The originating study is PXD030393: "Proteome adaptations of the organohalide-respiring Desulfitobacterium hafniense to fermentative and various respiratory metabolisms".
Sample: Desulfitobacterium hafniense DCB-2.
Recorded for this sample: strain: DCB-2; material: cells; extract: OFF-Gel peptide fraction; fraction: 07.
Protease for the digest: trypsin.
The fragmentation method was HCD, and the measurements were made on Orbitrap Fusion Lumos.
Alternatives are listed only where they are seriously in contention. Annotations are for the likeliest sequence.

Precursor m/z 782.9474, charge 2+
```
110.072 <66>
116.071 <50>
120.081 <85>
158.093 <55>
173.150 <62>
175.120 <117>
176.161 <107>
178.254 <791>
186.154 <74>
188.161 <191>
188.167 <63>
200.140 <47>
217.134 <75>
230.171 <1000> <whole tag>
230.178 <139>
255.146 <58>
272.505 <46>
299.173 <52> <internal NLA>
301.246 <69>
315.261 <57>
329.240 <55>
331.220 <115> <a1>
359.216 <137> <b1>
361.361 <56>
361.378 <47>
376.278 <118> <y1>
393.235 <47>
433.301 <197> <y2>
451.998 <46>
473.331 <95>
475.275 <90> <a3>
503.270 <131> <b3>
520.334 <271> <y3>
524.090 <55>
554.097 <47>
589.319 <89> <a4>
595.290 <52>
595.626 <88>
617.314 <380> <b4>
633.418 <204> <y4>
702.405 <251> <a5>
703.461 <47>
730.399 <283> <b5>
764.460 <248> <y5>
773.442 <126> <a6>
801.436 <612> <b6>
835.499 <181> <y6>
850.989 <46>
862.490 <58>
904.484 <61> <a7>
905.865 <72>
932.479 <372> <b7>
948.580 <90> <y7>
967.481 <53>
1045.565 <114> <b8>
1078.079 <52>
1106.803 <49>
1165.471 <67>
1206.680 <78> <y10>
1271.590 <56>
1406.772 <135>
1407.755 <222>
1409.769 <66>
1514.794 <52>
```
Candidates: {"[TMT6plex]-EGSNLAMISGK[TMT6plex]": "high"}
Calculated mass: 1563.8696 Da; Taxon: Desulfitobacterium hafniense; Stretches of unproven order: G2-S3